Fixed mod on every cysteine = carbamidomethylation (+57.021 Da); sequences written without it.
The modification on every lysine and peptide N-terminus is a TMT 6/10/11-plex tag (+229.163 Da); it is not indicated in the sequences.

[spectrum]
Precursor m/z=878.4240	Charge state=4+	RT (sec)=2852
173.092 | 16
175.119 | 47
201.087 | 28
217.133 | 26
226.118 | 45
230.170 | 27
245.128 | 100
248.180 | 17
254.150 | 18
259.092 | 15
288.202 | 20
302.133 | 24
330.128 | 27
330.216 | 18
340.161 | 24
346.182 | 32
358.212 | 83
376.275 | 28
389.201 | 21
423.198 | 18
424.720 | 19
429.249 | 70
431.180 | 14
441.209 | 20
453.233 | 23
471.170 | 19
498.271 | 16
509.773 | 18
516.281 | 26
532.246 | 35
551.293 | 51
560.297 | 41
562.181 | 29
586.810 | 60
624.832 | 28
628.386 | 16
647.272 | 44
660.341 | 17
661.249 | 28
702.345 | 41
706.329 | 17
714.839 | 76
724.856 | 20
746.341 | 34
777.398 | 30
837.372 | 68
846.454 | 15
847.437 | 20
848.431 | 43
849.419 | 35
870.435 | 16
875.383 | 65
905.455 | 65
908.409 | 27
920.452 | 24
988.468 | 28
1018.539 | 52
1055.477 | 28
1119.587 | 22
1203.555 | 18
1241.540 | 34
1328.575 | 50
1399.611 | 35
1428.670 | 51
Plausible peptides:
1. EAFEAAGLTAEEAETSM(+15.99)VPQNTIEVDADNGR | 90%
Modified residues: oxidation on M17
Calculated mass: 3509.6307 Da
Mass error: +10.3 ppm
Intensity explained: 37%
Bond coverage: 14 of 30
Protein's organism: Oceanidesulfovibrio marinus
Explained peaks:
- y1, 175.119
- intact tag, 230.170
- internal TAE, 302.133
- internal AEE, 330.128
- internal PQN, 340.161
- y3, 346.182
- internal TAEE, 431.180
- internal PQNT, 441.209
- y5, 532.246
- y6, 647.272
- y13-17^2, 706.329
- y13^2, 714.839
- y7, 746.341
- b5, 777.398
- b6, 848.431
- y8, 875.383
- b7, 905.455
- y9, 988.468
- b8, 1018.539
- b9, 1119.587
- y11, 1203.555
- y13, 1428.670

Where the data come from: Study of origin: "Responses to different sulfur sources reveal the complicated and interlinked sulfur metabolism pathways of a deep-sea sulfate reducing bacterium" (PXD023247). The sample is from Oceanidesulfovibrio marinus. Conditions of this sample: run type: fraction series; strain: CS1; material: cells. Proteins were cut into peptides with trypsin. The instrument was Q Exactive Plus, and the fragmentation method was HCD.